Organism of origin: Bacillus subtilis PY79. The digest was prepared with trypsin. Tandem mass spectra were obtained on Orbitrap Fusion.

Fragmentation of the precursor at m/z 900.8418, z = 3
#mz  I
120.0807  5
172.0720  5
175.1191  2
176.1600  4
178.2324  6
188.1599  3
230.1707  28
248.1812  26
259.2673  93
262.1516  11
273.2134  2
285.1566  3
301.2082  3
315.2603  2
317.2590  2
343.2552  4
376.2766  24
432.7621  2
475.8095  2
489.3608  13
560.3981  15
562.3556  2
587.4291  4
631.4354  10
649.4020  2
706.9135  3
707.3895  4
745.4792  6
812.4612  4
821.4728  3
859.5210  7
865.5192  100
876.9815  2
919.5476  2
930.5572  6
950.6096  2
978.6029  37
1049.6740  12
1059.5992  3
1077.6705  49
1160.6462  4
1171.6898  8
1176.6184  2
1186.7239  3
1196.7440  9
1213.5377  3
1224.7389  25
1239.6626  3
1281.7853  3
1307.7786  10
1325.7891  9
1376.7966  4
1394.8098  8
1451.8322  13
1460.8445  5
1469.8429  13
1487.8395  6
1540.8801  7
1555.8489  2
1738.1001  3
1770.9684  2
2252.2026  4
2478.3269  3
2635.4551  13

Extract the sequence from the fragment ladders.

In neutral form, the 3+ precursor at m/z 900.8418 has a mass of 2699.504 Da.

Reading the y ions from the C-terminus, with water plus a proton (19.018) as the start:
y1 376.2766: +357.2588 = K(+229.16)
y2 489.3608: +113.0842 = L/I
y3 560.3981: +71.0373 = A
y4 631.4354: +71.0373 = A
y5 745.4792: +114.0438 = N
y6 859.5210: +114.0418 = N
y7 930.5572: +71.0362 = A
y8 1059.5992: +129.0420 = E
y9 1160.6462: +101.0470 = T
Intact peptide (MH+) less the final y ion: 1539.86 = a stretch that the mass alone does not identify

b ions, from the N-terminus, starting at a proton (1.007):
b1 587.4291: +586.4218 = K(+229.16) with the terminal +229.16
b3 865.5192: +278.0901 = possibly D + Y, or F + M, or M + M(+15.99)
b4 978.6029: +113.0837 = L/I
b5 1077.6705: +99.0676 = V
b6 1224.7389: +147.0684 = F
b7 1325.7891: +101.0502 = T
b9 1469.8429: +144.0538 = possibly G + S
b10 1540.8801: +71.0372 = A
b12 1770.9684: +230.0883 = possibly E + T

What the steps support is [TMT6plex]-K[TMT6plex][278.0901 Da]LVFT[144.0538 Da]ATEANNAALK[TMT6plex]; they leave the rest open. L stands for leucine or isoleucine, which have the same mass.

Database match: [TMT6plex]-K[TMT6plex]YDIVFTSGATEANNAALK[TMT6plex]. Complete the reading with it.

The gap of 278.0901 is YD, calculated 278.090.
The gap of 144.0538 is SG, calculated 144.053.
Whole peptide: calculated 2699.510 Da, measured 2699.504.

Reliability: 0.99
Fragment annotation: {"imm. F": 120.0807, "cleaved tag": 230.1707, "y1": 376.2766, "y2": 489.3608, "y3": 560.3981, "b1": 587.4291, "y4": 631.4354, "b8 2+": 706.9135, "y5": 745.4792, "b11-H2O 2+": 812.4612, "b11 2+": 821.4728, "y6": 859.5210, "b3": 865.5192, "b12-H2O 2+": 876.9815, "y7": 930.5572, "a4": 950.6096, "b4": 978.6029, "a5": 1049.6740, "y8": 1059.5992, "b5": 1077.6705, "y9": 1160.6462, "a6": 1196.7440, "b6": 1224.7389, "b7-H2O": 1307.7786, "b7": 1325.7891, "b8-H2O": 1394.8098, "b9-H2O": 1451.8322, "b9": 1469.8429, "b10": 1540.8801, "b12": 1770.9684}